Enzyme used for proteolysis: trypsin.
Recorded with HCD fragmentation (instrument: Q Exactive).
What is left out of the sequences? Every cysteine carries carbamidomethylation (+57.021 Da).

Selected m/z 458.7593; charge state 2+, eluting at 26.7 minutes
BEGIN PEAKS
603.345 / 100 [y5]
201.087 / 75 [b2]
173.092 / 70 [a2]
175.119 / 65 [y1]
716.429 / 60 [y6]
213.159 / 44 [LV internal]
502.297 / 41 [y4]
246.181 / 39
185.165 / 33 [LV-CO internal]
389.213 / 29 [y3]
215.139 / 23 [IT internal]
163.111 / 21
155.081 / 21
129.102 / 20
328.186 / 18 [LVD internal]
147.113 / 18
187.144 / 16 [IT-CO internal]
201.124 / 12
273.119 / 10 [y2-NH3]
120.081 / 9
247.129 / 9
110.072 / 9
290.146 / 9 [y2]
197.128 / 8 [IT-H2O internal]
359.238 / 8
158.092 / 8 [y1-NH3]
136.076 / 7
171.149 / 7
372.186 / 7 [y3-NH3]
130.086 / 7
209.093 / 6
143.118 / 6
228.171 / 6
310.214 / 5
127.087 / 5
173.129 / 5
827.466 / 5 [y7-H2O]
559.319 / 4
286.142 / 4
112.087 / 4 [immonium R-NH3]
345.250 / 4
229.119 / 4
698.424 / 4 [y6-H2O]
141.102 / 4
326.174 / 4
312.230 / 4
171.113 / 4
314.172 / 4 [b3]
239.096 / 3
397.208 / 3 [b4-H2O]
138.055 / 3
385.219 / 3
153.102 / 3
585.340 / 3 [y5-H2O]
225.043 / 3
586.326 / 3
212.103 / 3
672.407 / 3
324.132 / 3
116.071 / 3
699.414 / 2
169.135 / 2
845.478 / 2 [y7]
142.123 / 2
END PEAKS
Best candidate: AEITLVDR
Assignment confidence: secure, 99%
Theoretical neutral mass: 915.5025 Da
Precursor mass error: +1.6 ppm
Explained intensity: 69%
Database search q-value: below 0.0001
Residues the ladder does not order: none